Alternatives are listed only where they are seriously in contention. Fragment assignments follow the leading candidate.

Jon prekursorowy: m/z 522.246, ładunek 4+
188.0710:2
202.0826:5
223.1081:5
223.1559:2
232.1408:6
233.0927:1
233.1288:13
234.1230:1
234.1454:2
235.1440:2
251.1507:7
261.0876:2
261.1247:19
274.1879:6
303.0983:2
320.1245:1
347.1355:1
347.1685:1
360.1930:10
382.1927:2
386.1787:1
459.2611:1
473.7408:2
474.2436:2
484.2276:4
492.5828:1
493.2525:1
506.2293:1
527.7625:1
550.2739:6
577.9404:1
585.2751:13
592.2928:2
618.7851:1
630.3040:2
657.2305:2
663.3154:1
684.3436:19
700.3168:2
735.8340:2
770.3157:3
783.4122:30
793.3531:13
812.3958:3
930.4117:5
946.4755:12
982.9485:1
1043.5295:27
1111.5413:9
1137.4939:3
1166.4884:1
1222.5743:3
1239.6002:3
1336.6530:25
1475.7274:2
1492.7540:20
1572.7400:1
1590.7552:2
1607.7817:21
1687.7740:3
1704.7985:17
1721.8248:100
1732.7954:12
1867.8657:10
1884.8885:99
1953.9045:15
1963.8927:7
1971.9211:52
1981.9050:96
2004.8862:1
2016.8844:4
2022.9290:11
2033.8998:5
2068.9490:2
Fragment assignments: {"y2": 232.1408, "y5": 493.2525, "y6": 550.2739, "y10++": 527.7625, "y11": 1111.5413, "y12": 1239.6002, "y13": 1336.6530, "y14": 1492.7540, "y15": 1607.7817, "y16": 1721.8248, "y17": 1884.8885, "y18": 1971.9211, "b2": 202.0826, "y12-NH3": 1222.5743, "y14-NH3": 1475.7274, "y15-NH3": 1590.7552, "y16-NH3": 1704.7985, "y17-NH3": 1867.8657, "y18-H2O": 1953.9045, "b3-H2O": 347.1355, "int. NDR": 386.1787}
Candidates:
1. NSYNDRPQGGNYR(me)GGFGGR 85%
Modified residues: methylation on R13 | Theoretical neutral mass: 2084.9525 Da | Source protein: ATP-dependent RNA helicase DBP2 (DBP2, P24783) | Protein's organism: Saccharomyces cerevisiae | Precursor neutral mass: 2084.955 Da | Order taken from the database: G10-R13, G15-G17, G18-R19

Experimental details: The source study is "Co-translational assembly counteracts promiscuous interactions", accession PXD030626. The sample derives from Saccharomyces cerevisiae. Recorded for this sample: material: affinity pull-down eluate. The proteins underwent trypsin digestion. What were the spectra measured on? Orbitrap Fusion Lumos. The peak lists were processed by MaxQuant, which moves fragments of known charge to their 1+ m/z.